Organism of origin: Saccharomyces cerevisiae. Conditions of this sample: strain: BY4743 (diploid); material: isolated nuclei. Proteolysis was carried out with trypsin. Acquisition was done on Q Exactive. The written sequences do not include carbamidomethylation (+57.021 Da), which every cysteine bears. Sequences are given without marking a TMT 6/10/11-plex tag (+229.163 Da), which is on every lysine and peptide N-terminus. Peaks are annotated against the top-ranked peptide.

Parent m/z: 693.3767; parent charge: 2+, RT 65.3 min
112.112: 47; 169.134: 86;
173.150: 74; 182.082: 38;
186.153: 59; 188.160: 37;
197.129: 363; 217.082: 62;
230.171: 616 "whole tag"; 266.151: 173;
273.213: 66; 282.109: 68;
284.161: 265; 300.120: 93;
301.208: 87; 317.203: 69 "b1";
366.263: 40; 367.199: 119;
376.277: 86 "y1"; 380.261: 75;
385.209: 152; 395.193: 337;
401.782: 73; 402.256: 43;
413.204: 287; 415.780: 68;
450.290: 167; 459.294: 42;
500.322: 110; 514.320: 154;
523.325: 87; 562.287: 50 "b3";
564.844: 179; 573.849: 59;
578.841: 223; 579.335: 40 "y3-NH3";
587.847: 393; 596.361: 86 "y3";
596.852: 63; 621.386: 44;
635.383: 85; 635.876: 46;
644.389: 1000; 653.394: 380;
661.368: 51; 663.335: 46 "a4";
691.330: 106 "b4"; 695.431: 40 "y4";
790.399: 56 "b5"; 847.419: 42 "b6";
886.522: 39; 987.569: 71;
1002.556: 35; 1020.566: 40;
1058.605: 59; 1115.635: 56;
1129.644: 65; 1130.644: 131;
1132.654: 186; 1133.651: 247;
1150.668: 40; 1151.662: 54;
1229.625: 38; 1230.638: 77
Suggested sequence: SMNEVGYK
Certainty: 0.90
Chemical formula: C55[13C]8H102N12[15N]2O18S
Calculated monoisotopic mass: 1384.7426 Da
Precursor error: -2.7 ppm
Explained intensity: 15%
Cleavages seen: 6 of 7
Order not shown by the fragments: M2-N3